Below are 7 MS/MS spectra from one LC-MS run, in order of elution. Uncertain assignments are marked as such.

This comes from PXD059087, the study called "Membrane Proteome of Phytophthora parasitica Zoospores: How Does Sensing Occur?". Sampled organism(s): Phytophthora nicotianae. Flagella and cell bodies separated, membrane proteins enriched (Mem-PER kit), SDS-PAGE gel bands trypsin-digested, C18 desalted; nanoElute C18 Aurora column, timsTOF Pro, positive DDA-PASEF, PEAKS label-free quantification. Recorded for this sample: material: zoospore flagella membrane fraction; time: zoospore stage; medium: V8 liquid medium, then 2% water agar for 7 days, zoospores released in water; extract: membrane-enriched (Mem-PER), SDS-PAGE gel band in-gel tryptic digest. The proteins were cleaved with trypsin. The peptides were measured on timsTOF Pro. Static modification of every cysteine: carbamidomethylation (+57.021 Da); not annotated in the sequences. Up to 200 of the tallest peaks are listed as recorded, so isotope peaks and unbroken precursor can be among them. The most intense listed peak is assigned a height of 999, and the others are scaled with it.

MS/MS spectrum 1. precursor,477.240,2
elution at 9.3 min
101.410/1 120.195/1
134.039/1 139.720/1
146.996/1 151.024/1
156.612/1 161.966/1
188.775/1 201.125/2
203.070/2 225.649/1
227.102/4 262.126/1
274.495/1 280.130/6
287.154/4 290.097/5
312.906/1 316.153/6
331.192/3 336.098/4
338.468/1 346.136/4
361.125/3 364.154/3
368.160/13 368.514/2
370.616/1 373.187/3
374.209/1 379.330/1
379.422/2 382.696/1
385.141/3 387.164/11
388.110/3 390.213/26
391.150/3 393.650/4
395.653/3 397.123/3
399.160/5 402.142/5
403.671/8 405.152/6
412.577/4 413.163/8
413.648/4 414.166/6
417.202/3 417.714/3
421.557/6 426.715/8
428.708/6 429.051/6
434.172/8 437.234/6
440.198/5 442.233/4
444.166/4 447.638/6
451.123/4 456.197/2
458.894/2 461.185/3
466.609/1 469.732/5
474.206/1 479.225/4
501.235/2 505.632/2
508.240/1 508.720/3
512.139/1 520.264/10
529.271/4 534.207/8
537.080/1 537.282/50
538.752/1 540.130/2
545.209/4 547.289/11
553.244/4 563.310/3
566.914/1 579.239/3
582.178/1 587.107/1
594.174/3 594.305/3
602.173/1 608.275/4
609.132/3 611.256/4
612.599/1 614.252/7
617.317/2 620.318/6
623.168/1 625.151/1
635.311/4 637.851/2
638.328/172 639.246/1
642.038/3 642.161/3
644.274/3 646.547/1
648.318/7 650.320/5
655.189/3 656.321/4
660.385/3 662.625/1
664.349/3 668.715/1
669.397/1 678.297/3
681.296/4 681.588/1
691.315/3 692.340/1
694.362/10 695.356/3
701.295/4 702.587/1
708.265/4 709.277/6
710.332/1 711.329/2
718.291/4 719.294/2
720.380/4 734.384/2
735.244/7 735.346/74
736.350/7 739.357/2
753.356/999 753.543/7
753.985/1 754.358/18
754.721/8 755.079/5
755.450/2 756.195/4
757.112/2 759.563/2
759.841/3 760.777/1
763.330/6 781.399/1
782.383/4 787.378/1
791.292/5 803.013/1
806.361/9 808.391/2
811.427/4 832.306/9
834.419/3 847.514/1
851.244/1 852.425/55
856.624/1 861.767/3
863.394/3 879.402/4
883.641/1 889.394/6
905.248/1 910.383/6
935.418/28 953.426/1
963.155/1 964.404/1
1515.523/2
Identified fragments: 390.21 y3, 537.28 y4, 638.33 y5, 753.36 y6, 852.43 y7, 426.72 y7^2+, 201.13 b2, 316.15 b3, 417.20 b4, 373.19 y3-NH3, 620.32 y5-H2O, 735.35 y6-H2O, 834.42 y7-H2O, 417.71 y7-H2O^2+, 364.15 internal DTF, 736.35 y6-H2O M+1, 754.36 y6 M+1
Rank 1: TVDTFNTR (confidence 99%)
Precursor neutral mass: 952.465 Da

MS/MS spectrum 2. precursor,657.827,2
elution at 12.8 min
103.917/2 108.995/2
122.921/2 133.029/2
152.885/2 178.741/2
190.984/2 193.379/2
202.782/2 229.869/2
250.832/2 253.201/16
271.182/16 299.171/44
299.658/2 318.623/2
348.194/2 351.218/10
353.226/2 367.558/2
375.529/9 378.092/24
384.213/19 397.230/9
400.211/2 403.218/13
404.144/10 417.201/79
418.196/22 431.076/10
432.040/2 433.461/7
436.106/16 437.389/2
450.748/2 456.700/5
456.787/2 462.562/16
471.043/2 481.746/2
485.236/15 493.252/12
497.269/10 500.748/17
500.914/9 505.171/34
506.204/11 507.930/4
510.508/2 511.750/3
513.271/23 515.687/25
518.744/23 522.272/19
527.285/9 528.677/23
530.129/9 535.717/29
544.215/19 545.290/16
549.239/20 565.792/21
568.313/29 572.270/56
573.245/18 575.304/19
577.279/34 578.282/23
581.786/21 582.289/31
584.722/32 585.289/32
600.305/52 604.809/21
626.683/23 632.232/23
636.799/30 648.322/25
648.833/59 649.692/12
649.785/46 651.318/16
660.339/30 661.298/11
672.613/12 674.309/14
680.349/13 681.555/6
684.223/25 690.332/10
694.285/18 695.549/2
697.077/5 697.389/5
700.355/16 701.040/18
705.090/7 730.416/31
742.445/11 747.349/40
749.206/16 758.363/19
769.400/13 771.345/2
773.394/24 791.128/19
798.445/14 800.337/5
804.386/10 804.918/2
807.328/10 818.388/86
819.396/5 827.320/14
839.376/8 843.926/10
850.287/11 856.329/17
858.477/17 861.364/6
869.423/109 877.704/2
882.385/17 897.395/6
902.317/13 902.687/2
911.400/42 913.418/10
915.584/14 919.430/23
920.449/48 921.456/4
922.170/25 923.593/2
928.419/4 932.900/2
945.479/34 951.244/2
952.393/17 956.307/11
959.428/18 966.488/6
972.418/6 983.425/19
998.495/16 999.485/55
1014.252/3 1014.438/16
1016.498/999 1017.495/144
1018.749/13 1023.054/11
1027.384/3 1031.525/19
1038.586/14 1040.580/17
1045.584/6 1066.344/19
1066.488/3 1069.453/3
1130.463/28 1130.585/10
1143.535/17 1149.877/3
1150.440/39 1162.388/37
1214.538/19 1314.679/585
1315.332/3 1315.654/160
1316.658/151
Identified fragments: 417.20 y4, 545.29 y5, 747.35 y7, 818.39 y8, 919.43 y9, 1016.50 y10, 299.17 b4, 497.27 b6, 568.31 b7, 527.29 y5-H2O, 998.50 y10-H2O, 585.29 y12-NH3^2+, 575.30 b13-H2O^2+, 648.83 p-H2O^2+, 819.40 y8 M+1, 1017.50 y10 M+1
Rank 1: GAGLPTASDKPATE (confidence 60%)
Precursor neutral mass: 1313.639 Da

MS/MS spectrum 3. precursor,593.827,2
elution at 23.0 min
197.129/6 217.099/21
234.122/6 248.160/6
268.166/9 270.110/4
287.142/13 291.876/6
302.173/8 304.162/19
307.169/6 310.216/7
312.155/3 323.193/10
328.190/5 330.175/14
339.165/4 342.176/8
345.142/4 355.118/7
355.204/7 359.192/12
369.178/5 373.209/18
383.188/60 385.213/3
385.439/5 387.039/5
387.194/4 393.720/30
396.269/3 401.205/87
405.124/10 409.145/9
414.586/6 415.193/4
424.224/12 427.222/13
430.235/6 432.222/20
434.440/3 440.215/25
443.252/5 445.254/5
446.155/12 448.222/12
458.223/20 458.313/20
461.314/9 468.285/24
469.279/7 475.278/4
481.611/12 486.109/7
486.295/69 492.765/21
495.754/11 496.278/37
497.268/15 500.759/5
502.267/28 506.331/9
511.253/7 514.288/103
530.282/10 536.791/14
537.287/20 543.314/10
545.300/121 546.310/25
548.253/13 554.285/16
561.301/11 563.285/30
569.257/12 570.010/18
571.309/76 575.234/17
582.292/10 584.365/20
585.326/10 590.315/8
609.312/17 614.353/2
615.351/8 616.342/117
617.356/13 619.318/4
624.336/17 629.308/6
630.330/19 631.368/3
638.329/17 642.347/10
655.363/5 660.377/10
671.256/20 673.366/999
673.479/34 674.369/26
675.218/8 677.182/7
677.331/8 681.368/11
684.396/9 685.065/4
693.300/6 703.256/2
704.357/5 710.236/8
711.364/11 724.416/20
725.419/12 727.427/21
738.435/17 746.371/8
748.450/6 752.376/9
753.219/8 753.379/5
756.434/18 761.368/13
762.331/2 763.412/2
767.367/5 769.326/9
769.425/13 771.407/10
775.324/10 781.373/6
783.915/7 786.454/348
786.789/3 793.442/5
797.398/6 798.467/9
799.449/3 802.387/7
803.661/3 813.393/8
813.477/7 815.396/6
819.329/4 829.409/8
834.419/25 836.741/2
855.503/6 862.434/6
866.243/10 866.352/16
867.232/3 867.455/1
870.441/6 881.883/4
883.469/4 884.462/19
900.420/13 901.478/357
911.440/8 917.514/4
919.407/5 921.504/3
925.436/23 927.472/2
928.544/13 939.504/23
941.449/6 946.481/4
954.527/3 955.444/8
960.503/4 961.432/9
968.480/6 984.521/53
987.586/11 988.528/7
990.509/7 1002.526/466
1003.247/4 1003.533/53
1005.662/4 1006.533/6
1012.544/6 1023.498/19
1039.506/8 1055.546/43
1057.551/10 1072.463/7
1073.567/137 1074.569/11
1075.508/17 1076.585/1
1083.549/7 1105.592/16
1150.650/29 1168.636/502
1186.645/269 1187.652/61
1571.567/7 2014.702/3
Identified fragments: 304.16 y2, 432.22 y3, 545.30 y4, 616.34 y5, 673.37 y6, 786.45 y7, 901.48 y8, 1002.53 y9, 1073.57 y10, 537.29 y10^2+, 401.21 b4, 514.29 b5, 571.31 b6, 642.35 b7, 1012.54 b10, 415.19 y3-NH3, 655.36 y6-H2O, 769.43 y7-NH3, 385.21 y7-NH3^2+, 883.47 y8-H2O, 884.46 y8-NH3, 984.52 y9-H2O, 492.77 y9-H2O^2+, 1055.55 y10-H2O, 268.17 b3-H2O, 383.19 b4-H2O, 496.28 b5-H2O, 624.34 b7-H2O, 373.21 a4, 486.30 a5, 543.31 a6, 614.35 a7, 1186.65 p, 674.37 y6 M+1, 1003.53 y9 M+1, 1074.57 y10 M+1, 1187.65 p M+1
Rank 1: LATDLGALQER (confidence 99%)
Precursor neutral mass: 1185.639 Da

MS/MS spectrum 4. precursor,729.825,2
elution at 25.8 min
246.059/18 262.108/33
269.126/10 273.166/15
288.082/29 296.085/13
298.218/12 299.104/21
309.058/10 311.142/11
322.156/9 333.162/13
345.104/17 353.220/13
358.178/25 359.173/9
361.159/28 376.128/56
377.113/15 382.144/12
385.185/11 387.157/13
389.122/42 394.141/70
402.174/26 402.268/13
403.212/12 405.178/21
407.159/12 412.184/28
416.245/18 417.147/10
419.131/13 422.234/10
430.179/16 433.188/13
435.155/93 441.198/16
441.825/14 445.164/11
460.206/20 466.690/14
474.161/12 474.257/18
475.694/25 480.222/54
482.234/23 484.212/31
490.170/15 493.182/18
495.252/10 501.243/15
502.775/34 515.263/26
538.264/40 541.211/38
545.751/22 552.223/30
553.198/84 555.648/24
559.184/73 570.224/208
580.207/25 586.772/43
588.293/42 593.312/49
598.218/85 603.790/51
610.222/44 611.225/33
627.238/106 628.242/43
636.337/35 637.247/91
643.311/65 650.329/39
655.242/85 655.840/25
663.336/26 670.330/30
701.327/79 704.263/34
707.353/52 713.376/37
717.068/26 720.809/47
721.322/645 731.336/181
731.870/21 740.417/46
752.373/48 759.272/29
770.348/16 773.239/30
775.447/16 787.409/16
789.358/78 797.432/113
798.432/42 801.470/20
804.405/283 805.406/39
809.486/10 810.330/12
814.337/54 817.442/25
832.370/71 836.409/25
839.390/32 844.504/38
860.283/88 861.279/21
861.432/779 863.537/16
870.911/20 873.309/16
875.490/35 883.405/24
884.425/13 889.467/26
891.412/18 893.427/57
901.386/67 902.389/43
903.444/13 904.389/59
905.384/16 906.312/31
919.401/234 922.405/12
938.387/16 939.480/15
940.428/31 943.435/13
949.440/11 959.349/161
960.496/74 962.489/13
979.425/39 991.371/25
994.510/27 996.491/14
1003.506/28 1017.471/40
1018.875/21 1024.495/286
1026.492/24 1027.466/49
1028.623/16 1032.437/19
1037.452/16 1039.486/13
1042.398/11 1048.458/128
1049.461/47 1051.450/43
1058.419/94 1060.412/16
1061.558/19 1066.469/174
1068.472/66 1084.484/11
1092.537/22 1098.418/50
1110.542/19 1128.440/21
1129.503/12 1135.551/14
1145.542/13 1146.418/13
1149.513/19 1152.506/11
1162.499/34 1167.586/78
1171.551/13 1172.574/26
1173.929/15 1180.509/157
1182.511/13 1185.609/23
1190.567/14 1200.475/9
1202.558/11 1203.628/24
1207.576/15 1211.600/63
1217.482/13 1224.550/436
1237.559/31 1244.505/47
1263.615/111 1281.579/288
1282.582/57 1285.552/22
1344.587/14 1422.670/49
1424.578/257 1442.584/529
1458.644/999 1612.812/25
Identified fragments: 322.16 y2, 480.22 y4, 593.31 y5, 650.33 y6, 707.35 y7, 804.41 y8, 861.43 y9, 1024.50 y10, 1171.55 y11, 288.08 b3, 435.16 b4, 598.22 b5, 655.24 b6, 979.43 b10, 797.43 y9-CH4SO, 960.50 y10-CH4SO, 417.15 b4-H2O, 580.21 b5-H2O, 1032.44 b11-H2O, 407.16 a4, 570.22 a5, 720.81 p-H2O^2+, 721.32 p-NH3^2+, 1458.64 p, 269.13 internal GPGG, 798.43 y9-CH4SO M+1, 805.41 y8 M+1
Rank 1: N[+0.9840]GDFYGPGGIASM[+15.9949]R (confidence 95%)
Precursor neutral mass: 1457.635 Da

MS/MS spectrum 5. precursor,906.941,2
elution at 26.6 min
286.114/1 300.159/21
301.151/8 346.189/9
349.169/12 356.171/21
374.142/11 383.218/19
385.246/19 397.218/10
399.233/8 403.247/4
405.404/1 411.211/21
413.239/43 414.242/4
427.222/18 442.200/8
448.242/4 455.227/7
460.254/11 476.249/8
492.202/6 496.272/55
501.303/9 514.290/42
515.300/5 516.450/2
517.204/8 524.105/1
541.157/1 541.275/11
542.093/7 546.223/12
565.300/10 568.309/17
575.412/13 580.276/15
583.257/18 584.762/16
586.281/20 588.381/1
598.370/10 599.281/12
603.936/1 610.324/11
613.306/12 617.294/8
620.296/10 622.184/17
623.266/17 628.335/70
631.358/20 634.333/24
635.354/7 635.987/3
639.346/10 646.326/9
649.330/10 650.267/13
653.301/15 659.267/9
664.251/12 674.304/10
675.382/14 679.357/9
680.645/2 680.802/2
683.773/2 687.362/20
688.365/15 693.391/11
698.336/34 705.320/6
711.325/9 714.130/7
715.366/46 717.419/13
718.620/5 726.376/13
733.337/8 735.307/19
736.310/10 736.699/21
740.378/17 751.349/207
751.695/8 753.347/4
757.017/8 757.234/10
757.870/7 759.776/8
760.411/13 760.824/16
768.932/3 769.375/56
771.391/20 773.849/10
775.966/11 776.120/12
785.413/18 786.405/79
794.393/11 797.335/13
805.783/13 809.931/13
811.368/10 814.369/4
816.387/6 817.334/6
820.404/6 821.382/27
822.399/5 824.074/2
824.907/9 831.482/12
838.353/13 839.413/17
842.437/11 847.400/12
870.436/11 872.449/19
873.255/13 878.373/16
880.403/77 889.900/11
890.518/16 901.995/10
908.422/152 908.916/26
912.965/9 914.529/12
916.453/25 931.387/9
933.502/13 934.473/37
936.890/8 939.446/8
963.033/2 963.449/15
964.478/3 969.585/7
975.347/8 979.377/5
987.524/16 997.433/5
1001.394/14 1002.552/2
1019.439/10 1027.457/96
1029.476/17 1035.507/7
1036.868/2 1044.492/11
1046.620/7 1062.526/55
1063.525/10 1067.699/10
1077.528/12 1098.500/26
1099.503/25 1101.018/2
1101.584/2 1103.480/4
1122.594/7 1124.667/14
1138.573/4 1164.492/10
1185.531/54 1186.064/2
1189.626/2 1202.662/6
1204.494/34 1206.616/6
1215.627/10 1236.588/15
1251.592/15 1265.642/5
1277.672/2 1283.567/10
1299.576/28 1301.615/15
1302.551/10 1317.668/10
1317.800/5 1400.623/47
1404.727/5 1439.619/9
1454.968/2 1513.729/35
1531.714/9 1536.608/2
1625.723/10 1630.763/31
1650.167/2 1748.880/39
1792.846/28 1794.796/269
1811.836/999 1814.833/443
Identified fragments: 583.26 y5, 751.35 y7, 880.40 y8, 1027.46 y9, 1098.50 y10, 1185.53 y11, 1299.58 y12, 1400.62 y13, 1513.73 y14, 300.16 b3, 413.24 b4, 514.29 b5, 628.34 b6, 715.37 b7, 786.41 b8, 1062.53 b10, 733.34 y7-H2O, 584.76 y11-NH3^2+, 1625.72 y15-NH3, 496.27 b5-H2O, 610.32 b6-H2O, 698.34 b7-NH3, 769.38 b8-NH3, 916.45 b9-NH3, 1044.49 b10-H2O, 1531.71 b15-CH4SO, 385.25 a4, 414.24 b4 M+1, 1063.53 b10 M+1, 1099.50 y10 M+1
Rank 1: VAEITNSAFEPASM[+15.9949]MAK (confidence 45%) / VAEITNSAFEPASMM[+15.9949]AK (confidence 40%)
Precursor neutral mass: 1811.867 Da

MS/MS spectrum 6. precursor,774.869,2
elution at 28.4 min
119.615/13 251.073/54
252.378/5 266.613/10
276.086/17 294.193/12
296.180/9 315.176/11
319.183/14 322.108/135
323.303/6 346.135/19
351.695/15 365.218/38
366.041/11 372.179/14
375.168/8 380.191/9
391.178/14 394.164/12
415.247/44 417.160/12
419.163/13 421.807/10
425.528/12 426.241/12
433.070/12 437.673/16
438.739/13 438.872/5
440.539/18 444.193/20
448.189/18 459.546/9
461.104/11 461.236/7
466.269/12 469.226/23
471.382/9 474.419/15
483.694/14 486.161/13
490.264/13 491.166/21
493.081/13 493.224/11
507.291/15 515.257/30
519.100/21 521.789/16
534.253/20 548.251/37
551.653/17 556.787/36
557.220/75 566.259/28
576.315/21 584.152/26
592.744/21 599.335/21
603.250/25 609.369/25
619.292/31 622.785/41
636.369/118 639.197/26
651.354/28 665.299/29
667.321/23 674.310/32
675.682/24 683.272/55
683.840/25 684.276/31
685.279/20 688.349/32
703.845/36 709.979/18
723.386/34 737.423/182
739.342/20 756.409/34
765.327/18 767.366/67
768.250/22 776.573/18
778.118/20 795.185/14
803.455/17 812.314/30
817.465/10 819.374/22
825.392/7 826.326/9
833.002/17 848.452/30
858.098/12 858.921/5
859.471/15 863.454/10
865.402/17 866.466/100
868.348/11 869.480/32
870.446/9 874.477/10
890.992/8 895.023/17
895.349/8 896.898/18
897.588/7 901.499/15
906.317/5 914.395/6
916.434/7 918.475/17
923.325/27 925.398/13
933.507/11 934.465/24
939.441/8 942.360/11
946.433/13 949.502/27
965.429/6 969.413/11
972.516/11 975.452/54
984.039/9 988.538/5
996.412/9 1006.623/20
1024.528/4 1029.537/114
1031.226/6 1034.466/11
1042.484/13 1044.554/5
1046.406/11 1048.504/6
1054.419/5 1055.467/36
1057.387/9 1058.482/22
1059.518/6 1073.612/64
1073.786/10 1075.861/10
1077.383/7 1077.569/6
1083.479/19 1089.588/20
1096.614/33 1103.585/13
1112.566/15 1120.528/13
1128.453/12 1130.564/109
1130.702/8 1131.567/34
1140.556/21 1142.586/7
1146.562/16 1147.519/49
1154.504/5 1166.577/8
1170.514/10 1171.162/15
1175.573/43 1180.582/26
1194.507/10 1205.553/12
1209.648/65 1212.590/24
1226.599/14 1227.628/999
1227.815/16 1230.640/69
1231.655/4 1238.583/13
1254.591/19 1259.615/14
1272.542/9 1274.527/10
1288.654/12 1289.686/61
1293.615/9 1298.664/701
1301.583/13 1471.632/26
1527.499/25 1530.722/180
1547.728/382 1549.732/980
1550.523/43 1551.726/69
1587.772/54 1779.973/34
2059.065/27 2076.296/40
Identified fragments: 365.22 y3, 466.27 y4, 636.37 y6, 737.42 y7, 866.47 y8, 1029.54 y9, 515.26 y9^2+, 1130.56 y10, 1227.63 y11, 1298.66 y12, 251.07 b2, 322.11 b3, 419.16 b4, 683.27 b6, 812.31 b7, 1083.48 b10, 848.45 y8-H2O, 1112.57 y10-H2O, 556.79 y10-H2O^2+, 895.35 b8-H2O, 1055.47 a10, 394.16 internal TYE, 684.28 b6 M+1, 685.28 b6 M+2, 1131.57 y10 M+1
Rank 1: SM[+31.9898]APTYETVATAFK (confidence 90%)
Precursor neutral mass: 1547.723 Da

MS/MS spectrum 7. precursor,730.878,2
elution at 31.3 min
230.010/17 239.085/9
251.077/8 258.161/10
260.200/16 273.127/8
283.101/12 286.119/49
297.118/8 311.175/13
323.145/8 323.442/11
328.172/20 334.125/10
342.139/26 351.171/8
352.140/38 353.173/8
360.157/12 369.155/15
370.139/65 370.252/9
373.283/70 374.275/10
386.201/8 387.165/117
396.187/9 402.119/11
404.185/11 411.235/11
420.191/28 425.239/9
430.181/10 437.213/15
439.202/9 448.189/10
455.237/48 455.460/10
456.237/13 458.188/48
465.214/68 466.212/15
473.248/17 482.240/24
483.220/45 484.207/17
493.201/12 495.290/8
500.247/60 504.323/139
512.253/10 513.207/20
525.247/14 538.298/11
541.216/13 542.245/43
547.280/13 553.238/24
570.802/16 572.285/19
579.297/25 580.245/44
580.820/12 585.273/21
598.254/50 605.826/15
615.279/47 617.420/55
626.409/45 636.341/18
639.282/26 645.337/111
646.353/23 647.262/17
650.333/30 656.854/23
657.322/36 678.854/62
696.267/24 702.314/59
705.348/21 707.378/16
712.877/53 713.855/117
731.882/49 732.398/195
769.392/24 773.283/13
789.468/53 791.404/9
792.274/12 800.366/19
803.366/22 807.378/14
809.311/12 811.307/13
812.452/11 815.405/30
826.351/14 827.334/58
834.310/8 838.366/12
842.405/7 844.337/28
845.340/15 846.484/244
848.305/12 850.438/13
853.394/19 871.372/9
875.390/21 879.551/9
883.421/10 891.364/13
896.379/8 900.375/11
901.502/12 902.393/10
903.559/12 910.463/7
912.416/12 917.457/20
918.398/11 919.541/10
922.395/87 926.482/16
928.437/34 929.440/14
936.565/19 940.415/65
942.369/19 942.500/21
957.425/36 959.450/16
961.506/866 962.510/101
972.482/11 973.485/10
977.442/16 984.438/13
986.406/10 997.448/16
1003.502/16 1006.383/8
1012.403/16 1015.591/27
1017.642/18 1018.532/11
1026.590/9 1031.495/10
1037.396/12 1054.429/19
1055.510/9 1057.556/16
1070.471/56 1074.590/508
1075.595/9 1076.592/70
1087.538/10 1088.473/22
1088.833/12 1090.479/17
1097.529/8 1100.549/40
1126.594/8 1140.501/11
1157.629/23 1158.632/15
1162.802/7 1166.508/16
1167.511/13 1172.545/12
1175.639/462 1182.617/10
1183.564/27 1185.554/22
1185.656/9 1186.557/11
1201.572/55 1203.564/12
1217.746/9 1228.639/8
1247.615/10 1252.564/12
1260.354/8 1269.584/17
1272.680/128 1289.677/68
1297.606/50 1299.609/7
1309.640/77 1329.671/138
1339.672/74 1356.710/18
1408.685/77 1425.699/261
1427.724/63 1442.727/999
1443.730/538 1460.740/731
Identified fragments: 260.20 y2, 373.28 y3, 504.32 y4, 617.42 y5, 846.48 y7, 961.51 y8, 1074.59 y9, 1175.64 y10, 1289.68 y11, 645.34 y11^2+, 286.12 b3, 387.17 b4, 500.25 b5, 615.28 b6, 844.34 b8, 957.43 b9, 1088.47 b10, 1201.57 b11, 1057.56 y9-NH3, 1157.63 y10-H2O, 1272.68 y11-NH3, 636.34 y11-H2O^2+, 1329.67 y12-NH3, 369.16 b4-H2O, 370.14 b4-NH3, 482.24 b5-H2O, 483.22 b5-NH3, 598.25 b6-NH3, 826.35 b8-H2O, 827.33 b8-NH3, 940.42 b9-NH3, 1070.47 b10-H2O, 1183.56 b11-H2O, 1297.61 b12-NH3, 929.44 a9, 1460.74 p, 458.19 internal LDND, 473.25 internal DIML, 845.34 b8 M+1, 962.51 y8 M+1, 1075.60 y9 M+1, 1158.63 y10-H2O M+1
Rank 1: NGNTLDNDIMLIK (confidence 99%)
Species: Sus scrofa; Precursor neutral mass: 1459.741 Da